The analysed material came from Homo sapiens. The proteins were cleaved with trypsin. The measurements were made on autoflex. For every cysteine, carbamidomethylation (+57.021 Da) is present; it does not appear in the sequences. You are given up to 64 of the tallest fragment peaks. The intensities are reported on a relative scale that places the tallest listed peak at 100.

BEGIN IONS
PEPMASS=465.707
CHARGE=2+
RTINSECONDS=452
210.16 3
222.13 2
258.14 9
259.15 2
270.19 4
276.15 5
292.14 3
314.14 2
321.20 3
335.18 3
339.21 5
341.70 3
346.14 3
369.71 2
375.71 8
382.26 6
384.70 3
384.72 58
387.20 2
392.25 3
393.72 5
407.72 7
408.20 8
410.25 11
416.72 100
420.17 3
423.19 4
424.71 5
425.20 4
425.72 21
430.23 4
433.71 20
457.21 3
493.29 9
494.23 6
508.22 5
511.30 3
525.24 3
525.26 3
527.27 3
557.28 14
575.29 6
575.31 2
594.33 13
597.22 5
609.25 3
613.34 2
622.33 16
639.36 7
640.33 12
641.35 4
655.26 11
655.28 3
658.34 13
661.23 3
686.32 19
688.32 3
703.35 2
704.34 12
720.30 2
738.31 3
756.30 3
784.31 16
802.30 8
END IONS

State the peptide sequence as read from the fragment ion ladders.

Precursor m/z 465.707 at 2+ works out to 929.399 Da neutral mass.

Stepping through the y ions from the C-terminus, beginning from water plus a proton (19.018):
y2 276.15: +257.13 = a gap (could be A + W, or E + K, or R + T, in either order)
y3 423.19: +147.04 = M(+15.99)
y4 494.23: +71.04 = A
y5 661.23: +167.00 = S(+79.97)
The whole peptide (MH+) lies 269.18 above the last y ion, matching a gap (could be L/I + R, in either order)

b series, N-terminal residue first, counted from a proton (1.007):
b2 270.19: +269.18 = a gap (could be L/I + R, in either order)
b ion 508.22: +238.03 = a gap that this step does not resolve
b ion 655.26: +147.04 = M(+15.99)
b ion 784.31: +129.05 = E
MH+ less water exceeds the last b ion by 128.09, corresponding to K

From these steps alone: [269.18 Da]S(ph)AM(ox)EK.

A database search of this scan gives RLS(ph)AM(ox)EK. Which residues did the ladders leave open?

RL accounts for the 269.18 gap (calc. 269.185).
Total: 929.404 Da calculated, 929.399 Da from the precursor.

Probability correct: 99%
Peak assignments: parent-H3PO4²⁺ at 416.72, parent-CH4SO²⁺ at 433.71, b6-H3PO4 at 686.32, b6 at 784.31, b5-H3PO4 at 557.28, b4-H3PO4 at 410.25, b5 at 655.26, y2-H2O at 258.14, y4 at 494.23, y2 at 276.15, b4 at 508.22, b3-H3PO4 at 339.21, y4-CH4SO at 430.23, b2 at 270.19, y3 at 423.19, y6-H2O at 756.30, y5 at 661.23